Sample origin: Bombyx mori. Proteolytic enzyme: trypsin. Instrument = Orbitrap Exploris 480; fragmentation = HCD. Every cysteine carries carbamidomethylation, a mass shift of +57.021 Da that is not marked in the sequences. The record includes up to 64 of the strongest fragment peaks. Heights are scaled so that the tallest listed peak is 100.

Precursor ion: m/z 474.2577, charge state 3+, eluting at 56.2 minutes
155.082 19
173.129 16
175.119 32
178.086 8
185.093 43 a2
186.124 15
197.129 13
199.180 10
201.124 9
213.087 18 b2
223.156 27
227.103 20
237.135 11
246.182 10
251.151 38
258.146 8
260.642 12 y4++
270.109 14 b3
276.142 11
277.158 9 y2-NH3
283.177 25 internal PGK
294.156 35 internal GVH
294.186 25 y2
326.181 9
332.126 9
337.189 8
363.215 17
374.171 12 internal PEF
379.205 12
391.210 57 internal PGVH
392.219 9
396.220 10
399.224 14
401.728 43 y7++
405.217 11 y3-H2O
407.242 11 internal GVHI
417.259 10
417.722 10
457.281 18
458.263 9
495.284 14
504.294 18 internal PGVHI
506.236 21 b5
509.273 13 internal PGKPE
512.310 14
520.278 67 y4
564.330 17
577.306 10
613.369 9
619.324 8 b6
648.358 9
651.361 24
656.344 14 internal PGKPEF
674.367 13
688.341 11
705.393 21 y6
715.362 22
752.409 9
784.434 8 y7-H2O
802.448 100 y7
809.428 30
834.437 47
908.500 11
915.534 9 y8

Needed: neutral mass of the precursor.
Neutral mass = 3 × (m/z − 1.00728) = 1419.751 Da.

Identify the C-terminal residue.
Lysine, symbol K.

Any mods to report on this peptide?
No, there is none to report.

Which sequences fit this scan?
#1 DPGVHIPGKPEFK (confidence 99%)

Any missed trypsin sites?
No site was missed.

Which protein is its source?
Peptidase M14 domain-containing protein (A0A8R2GC14), residues 499 to 511 (shared; other genes: 2).

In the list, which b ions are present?
b2, b3, b5 and b6.